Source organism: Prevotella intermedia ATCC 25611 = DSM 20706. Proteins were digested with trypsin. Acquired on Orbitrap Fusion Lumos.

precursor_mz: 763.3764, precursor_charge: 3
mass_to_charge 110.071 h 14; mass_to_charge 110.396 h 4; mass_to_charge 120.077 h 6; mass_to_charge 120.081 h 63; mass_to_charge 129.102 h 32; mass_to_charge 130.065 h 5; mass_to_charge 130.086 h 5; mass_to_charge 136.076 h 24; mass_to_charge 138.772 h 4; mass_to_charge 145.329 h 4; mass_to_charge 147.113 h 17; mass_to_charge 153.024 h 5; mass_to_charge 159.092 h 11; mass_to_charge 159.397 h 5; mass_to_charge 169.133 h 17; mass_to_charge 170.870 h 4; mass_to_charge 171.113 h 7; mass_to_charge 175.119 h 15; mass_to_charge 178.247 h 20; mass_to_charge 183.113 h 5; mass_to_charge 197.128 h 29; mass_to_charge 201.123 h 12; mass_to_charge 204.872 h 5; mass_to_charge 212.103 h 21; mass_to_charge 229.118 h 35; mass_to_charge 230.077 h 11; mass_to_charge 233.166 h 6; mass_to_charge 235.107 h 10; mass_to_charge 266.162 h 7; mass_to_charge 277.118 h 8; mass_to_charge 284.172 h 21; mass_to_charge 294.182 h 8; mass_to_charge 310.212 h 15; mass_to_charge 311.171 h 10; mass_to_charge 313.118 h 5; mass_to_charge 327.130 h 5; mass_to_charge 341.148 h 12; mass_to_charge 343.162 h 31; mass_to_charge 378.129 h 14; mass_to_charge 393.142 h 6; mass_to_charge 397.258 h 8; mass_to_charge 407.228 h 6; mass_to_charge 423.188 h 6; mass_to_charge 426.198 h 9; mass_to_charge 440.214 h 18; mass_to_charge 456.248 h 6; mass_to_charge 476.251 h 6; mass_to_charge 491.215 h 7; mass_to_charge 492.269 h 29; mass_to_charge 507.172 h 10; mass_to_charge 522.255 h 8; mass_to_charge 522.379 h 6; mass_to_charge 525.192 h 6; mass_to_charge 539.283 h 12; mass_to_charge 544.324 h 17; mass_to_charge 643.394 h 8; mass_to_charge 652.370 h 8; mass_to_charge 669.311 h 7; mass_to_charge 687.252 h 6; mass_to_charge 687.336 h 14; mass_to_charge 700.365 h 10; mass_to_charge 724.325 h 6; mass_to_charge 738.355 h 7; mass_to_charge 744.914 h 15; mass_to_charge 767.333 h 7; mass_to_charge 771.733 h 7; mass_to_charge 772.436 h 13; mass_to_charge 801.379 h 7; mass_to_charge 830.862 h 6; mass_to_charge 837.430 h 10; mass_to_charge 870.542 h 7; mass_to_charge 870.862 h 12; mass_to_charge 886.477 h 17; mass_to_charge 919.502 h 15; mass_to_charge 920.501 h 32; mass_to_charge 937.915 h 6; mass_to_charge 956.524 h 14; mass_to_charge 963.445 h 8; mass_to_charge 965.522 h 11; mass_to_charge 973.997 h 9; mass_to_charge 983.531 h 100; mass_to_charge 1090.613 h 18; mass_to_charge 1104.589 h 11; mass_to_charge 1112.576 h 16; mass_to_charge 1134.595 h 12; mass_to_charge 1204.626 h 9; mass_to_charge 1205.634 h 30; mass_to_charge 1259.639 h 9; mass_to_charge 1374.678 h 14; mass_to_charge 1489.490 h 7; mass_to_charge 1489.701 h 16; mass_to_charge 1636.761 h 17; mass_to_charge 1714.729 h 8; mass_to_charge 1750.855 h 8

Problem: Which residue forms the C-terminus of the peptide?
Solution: The residue is lysine (K).

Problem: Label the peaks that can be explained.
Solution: 147.11: y(1) +K | 284.17: y(2) +H | 397.26: y(3) +L | 544.32: y(4) +F | 643.39: y(5) +V | 772.44: y(6) +E | 886.48: y(7) +N | 983.53: y(8) +P | 492.27: y(8)^2+ | 1112.58: y(9) +E | 1259.64: y(10) +F | 1374.68: y(11) +D | 1489.70: y(12) +D | 1636.76: y(13) +F | 229.12: b(2) +ID | 343.16: b(3) +N | 440.21: b(4) +P | 539.28: b(5) +V | 652.37: b(6) +L | 129.10: y(1)-H2O | 130.09: y(1)-NH3 | 266.16: y(2)-H2O | 965.52: y(8)-H2O | 423.19: b(4)-NH3 | 522.26: b(5)-NH3 | 201.12: a(2) | 169.13: int. PV-CO | 197.13: int. PV | 212.10: int. NP | 230.08: int. DN | 277.12: int. FE | 310.21: int. PVL | 311.17: int. NPV | 327.13: int. DNP | 341.15: int. EPN | 378.13: int. FDD | 426.20: int. DNPV | 491.22: int. LFDD | 507.17: int. DDFE | 687.34: int. PVLFDD | 700.37: int. PNEVFL | 110.07: imm(H) | 120.08: imm(F)

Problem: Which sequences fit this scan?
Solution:
#1 IDNPVLFDDFEPNEVFLHK (confidence 99%)

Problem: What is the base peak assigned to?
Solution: Ion: y(8). m/z: 983.531. Corresponds to the last 8 residues (PNEVFLHK), charge 1+.